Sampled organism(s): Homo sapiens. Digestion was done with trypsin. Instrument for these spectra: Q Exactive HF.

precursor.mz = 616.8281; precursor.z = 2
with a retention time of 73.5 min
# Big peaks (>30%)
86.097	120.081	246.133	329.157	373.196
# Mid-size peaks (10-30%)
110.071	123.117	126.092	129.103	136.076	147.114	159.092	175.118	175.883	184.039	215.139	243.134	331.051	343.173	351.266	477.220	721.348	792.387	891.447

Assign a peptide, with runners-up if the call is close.
#1 ELVVAMLAC[Carbamidomethyl]AR [99%]

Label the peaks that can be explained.
86.097 (immonium L/I), 792.387 (y7), 891.447 (y8), 215.139 (a2), 243.134 (b2), 721.348 (y6), 477.220 (y4), 175.118 (y1)

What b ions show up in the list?
b2.

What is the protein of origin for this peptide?
Acetyl-coenzyme A synthetase, cytoplasmic (ACSS2, Q9NR19), residues 172 to 182.